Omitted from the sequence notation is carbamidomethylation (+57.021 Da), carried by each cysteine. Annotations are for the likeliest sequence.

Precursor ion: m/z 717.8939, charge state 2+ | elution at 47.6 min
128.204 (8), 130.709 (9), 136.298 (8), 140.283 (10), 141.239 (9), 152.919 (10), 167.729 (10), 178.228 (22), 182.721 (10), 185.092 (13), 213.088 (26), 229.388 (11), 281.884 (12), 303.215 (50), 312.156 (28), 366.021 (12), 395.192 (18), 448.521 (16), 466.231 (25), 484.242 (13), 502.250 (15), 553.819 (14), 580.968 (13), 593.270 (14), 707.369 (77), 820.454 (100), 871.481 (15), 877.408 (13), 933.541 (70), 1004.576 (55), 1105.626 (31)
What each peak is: 213.088 b2-H2O, 303.215 y2, 312.156 b3-H2O, 484.242 b5-H2O, 502.250 b5, 707.369 y6, 820.454 y7, 933.541 y8, 1004.576 y9, 1105.626 y10
Possible identities:
  ETVTAILSTTDKR, probability 99%
Modifications: none
Elemental formula: C60H107N17O23
Intensity explained: 63%
Protein: 26S proteasome regulatory subunit RPN2, putative (PBANKA_1329700, A0A509ANM5)
Protein positions: 1032-1044
Taxon: Plasmodium berghei

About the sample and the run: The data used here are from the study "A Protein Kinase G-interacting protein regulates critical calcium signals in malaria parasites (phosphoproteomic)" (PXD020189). Sample origin: Plasmodium berghei ANKA. Sample details: strain: ANKA. Digestion: trypsin. The data come from Orbitrap Fusion Lumos.